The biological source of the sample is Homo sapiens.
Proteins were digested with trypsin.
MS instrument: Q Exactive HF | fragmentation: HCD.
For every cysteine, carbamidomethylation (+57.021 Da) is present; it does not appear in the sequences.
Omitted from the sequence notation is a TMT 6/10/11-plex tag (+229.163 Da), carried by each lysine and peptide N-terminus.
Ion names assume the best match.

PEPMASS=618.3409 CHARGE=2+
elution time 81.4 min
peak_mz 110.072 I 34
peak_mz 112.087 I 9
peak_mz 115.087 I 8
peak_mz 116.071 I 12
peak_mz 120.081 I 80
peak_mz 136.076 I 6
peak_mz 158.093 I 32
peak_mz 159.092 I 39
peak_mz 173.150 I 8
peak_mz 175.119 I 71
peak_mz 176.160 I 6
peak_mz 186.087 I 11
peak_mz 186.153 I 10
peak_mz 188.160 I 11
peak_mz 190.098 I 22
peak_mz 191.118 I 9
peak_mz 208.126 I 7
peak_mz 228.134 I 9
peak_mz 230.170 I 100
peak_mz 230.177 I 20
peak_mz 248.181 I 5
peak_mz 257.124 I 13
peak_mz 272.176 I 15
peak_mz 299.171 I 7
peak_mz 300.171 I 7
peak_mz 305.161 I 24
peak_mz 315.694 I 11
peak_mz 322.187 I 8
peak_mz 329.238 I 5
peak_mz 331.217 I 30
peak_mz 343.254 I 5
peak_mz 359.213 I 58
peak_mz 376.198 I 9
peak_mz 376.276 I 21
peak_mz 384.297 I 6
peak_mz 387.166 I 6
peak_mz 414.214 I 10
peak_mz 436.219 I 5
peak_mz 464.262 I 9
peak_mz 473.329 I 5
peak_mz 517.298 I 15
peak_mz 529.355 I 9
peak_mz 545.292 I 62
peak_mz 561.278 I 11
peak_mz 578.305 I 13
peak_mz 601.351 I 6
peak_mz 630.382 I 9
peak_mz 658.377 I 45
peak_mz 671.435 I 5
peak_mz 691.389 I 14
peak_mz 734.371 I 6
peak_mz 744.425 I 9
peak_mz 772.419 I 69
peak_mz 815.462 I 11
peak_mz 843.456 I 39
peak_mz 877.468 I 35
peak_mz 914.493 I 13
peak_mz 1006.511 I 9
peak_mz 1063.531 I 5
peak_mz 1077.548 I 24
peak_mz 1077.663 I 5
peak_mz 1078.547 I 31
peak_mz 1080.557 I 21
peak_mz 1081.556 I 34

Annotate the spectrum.
- 175.119: y1
- 322.187: y2
- 464.262: y4
- 578.305: y5
- 691.389: y6
- 877.468: y7
- 359.213: b1
- 545.292: b2
- 658.377: b3
- 772.419: b4
- 843.456: b5
- 914.493: b6
- 158.093: y1-NH3
- 305.161: y2-NH3
- 376.198: y3-NH3
- 561.278: y5-NH3
- 331.217: a1
- 517.298: a2
- 630.382: a3
- 744.425: a4
- 815.462: a5
- 186.087: internal NA
- 228.134: internal IN
- 257.124: internal NAA
- 272.176: internal WI-CO
- 299.171: internal INA
- 300.171: internal WI
- 414.214: internal WIN
- 112.087: Imm-R-NH3
- 120.081: Imm-F
- 159.092: Imm-W
- 230.170: whole tag

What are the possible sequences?
EWINAAFR, probability 99%

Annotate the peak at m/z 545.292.
You are looking at b2 at m/z 545.292, which corresponds to the first 2 residues (EW), charge 1+.

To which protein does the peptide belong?
Conserved oligomeric Golgi complex subunit 7 (COG7, P83436), residues 15 to 22.

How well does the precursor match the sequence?
m/z calculated: 618.3403. Resulting error: +0.9 ppm.

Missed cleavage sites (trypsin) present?
The peptide contains none.